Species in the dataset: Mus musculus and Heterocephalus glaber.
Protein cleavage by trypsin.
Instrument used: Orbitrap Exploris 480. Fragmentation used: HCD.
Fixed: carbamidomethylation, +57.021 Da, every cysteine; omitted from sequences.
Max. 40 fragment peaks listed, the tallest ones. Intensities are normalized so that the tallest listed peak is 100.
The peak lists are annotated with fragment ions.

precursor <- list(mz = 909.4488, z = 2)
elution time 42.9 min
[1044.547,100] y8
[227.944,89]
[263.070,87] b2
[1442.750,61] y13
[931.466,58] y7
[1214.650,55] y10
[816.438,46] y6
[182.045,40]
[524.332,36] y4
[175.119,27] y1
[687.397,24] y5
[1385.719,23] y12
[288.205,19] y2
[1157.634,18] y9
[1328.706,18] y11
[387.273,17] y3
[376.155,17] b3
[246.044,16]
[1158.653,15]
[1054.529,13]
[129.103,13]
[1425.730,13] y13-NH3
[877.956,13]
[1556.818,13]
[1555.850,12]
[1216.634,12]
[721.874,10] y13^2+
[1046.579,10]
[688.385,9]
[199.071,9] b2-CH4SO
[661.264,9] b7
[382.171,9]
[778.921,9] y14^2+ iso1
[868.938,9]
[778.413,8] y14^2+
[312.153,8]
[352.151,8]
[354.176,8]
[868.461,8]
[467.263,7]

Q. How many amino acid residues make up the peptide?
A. A total of 16 residues.

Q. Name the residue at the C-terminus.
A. It is arginine (R).

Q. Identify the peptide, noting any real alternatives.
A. {"DM[Oxidation]LGGNGILDEYHVIR": 0.99}

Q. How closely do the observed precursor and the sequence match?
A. Referenced to the computed m/z of 909.4462, the error is +2.9 ppm.